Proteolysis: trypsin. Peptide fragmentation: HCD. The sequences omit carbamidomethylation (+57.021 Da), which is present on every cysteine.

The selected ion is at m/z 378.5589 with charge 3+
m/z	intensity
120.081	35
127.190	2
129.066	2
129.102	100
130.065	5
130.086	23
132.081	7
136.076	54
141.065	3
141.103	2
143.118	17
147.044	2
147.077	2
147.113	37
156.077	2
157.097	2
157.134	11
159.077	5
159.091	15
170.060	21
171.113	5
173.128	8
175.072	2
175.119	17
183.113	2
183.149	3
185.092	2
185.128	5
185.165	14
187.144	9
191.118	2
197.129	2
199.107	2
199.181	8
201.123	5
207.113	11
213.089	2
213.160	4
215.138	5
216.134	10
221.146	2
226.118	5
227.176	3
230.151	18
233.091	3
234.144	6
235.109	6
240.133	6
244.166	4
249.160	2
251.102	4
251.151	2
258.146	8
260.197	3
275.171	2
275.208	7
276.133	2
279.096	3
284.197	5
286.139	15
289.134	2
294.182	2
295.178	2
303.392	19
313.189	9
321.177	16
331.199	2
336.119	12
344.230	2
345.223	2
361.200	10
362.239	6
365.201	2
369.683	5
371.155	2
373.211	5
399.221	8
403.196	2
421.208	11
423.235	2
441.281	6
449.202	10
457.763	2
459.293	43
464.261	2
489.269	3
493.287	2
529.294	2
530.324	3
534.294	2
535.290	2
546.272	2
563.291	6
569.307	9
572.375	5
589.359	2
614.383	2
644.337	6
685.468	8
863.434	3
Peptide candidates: {"YDGILLPSKK": 0.99}
Modified residues: none; Formula: C53H88N12O15; Calculated monoisotopic mass: 1132.6492 Da; Mass error: +5.0 ppm; Share of listed intensity explained: 48%; Observed mass: 1132.655 Da; Residues whose order the peaks leave open: Y1-D2
Peak labels: y1-H2O 129.102; y1-NH3 130.086; imm Y 136.076; y1 147.113; y4-H2O^2+ 221.146; y4^2+ 230.151; a2 251.102; y2 275.208; b2 279.096; int GIL 284.197; int DGI 286.139; int PSK-H2O 295.178; int PSK 313.189; b3 336.119; y3-H2O 344.230; y3 362.239; int DGIL 399.221; a4 421.208; y4-H2O 441.281; b4 449.202; y4 459.293; y5 572.375; y6 685.468